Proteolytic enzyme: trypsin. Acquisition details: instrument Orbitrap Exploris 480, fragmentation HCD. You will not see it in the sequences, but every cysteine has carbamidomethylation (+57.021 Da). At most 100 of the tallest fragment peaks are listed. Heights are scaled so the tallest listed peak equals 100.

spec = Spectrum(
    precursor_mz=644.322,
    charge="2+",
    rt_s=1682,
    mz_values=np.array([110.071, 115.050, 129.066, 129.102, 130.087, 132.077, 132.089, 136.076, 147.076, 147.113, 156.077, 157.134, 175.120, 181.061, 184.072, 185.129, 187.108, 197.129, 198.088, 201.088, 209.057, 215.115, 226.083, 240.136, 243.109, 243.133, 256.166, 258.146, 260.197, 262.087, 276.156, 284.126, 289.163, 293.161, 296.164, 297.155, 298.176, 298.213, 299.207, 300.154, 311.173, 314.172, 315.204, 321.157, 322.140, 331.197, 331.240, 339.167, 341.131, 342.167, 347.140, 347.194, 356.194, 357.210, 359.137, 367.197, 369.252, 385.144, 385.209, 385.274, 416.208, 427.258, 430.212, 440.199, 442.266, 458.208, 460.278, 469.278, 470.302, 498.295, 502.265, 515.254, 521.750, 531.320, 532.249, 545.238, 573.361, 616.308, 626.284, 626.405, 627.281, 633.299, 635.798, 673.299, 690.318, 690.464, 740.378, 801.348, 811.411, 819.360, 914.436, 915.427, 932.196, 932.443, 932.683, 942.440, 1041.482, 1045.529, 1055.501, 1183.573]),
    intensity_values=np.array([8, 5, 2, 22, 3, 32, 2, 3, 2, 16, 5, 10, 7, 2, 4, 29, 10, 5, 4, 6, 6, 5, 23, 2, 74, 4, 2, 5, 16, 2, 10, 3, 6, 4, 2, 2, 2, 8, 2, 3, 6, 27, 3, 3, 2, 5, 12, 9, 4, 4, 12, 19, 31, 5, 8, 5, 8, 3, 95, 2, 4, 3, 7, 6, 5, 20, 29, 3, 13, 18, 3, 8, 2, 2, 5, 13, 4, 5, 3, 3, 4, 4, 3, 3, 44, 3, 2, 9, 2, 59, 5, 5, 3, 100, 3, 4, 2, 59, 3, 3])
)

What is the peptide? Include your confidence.
NQIIEGTNENR
Confidence in the match: 99%
Competing matches: n/a

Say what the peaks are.
175.120: y1
289.163: y2
532.249: y4
633.299: y5
690.318: y6
819.360: y7
932.443: y8
1045.529: y9
243.109: b2
356.194: b3
469.278: b4
801.348: y7-H2O
914.436: y8-H2O
915.427: y8-NH3
458.208: y8-NH3²⁺
226.083: b2-NH3
339.167: b3-NH3
215.115: a2
243.133: IE internal
300.154: IEG internal

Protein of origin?
Cytochrome P450 4V2 (cyp4v2b, A0JMN1), residues 68 to 78.

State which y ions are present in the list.
y1, y2, y4, y5, y6, y7, y8 and y9.

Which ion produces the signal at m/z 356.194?
The peak at m/z 356.194 belongs to b3, i.e. the first 3 residues (NQI), charge 1+.

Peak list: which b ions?
b2, b3 and b4.